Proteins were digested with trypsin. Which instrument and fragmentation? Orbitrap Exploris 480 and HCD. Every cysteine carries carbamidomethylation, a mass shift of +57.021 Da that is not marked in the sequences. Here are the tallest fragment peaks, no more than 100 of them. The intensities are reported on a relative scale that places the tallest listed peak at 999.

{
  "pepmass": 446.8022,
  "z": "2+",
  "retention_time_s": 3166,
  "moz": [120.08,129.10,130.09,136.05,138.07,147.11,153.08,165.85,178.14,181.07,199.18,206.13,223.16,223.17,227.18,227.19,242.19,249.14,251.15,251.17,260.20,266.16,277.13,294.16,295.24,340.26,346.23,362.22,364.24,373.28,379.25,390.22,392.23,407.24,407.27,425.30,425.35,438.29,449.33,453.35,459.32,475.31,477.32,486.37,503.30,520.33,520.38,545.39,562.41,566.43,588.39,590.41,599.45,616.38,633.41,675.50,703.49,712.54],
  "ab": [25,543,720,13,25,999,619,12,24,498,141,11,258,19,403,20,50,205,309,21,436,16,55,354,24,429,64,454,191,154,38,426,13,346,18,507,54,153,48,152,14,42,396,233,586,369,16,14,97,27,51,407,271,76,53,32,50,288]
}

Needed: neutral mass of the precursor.
Multiplying (m/z − 1.00728) by 2 gives a neutral mass of 891.590 Da.

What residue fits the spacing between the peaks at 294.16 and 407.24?
A gap of 113.08 fits leucine or isoleucine (L/I), residue mass 113.08.

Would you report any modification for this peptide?
Yes. Modification entry: carbamylation on the N-terminus.

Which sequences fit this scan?
[+43.0058]-HLILLIK [90%]

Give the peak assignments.
147.11 -> y1 | 260.20 -> y2 | 373.28 -> y3 | 486.37 -> y4 | 599.45 -> y5 | 712.54 -> y6 | 181.07 -> b1 | 294.16 -> b2 | 407.24 -> b3 | 520.33 -> b4 | 633.41 -> b5 | 129.10 -> y1-H2O | 130.09 -> y1-NH3 | 242.19 -> y2-H2O | 153.08 -> a1 | 266.16 -> a2 | 379.25 -> a3 | 438.29 -> precursor-NH3^2+ | 199.18 -> internal LI-CO | 227.18 -> internal LI | 340.26 -> internal LIL | 453.35 -> internal LILL

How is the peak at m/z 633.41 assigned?
The m/z 633.41 peak is b5, meaning the first 5 residues (HLILL), charge 1+.

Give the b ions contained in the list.
b1, b2, b3, b4 and b5.